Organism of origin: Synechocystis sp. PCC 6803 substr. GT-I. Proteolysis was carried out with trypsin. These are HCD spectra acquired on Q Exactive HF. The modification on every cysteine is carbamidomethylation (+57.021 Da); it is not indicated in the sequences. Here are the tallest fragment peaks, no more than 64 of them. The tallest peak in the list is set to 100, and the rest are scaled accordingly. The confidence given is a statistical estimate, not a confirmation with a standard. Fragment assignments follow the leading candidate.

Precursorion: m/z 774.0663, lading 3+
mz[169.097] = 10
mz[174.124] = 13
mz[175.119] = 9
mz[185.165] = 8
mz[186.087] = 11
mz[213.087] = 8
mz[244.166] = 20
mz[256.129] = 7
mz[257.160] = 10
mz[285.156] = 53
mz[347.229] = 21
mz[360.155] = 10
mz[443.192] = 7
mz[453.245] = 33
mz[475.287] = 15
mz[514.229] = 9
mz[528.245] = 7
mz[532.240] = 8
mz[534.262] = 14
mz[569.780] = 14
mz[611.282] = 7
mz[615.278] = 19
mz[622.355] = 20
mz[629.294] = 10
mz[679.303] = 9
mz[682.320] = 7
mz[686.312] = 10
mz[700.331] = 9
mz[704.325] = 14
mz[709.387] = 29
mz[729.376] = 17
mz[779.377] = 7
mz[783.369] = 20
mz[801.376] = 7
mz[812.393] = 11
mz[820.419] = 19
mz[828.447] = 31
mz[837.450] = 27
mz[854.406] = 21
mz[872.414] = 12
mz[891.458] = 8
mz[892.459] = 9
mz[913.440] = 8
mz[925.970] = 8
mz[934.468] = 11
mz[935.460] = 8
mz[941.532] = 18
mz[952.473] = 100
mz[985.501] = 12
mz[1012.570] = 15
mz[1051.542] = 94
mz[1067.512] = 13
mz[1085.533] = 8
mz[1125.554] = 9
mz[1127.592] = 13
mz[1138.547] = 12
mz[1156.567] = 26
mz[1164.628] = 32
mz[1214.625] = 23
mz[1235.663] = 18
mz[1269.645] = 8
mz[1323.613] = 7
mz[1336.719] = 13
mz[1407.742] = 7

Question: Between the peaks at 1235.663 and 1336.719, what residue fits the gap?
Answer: The separation is 101.056, consistent with threonine (T) at residue mass 101.048.

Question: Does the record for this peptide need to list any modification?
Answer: No reportable modification.

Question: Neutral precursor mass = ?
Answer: Taking the proton mass 1.00728 off the m/z and then multiplying by 3 gives 2319.177 Da.

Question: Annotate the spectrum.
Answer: int(PA) = 169.097, int(GQ) = 186.087, int(PD) = 213.087, a3 = 257.160, b3 = 285.156, y3 = 347.229, int(PDF) = 360.155, b5 = 453.245, y4 = 475.287, int(PAPDF) = 528.245, int(PDFTA) = 532.240, y5 = 622.355, int(PAPDFT) = 629.294, y6 = 709.387, b8 = 812.393, y7-NH3 = 820.419, y7 = 837.450, b9 = 913.440, y17-NH3^2 = 925.970, y17^2 = 934.468, y8 = 952.473, y9 = 1051.542, b11-H2O = 1067.512, b11 = 1085.533, b12-H2O = 1138.547, b12 = 1156.567, y10 = 1164.628, y11 = 1235.663, b13 = 1269.645, y12 = 1336.719, y13 = 1407.742

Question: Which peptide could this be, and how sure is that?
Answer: VGQPAPDFTATAIVDQSFQTVK [99%]

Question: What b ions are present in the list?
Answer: b3, b5, b8, b9, b11, b12 and b13.

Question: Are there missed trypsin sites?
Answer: None.

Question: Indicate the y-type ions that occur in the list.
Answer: y3, y4, y5, y6, y7, y8, y9, y10, y11, y12, y13 and y17.

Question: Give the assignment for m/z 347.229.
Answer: m/z 347.229 is y3: the last 3 residues (TVK), charge 1+.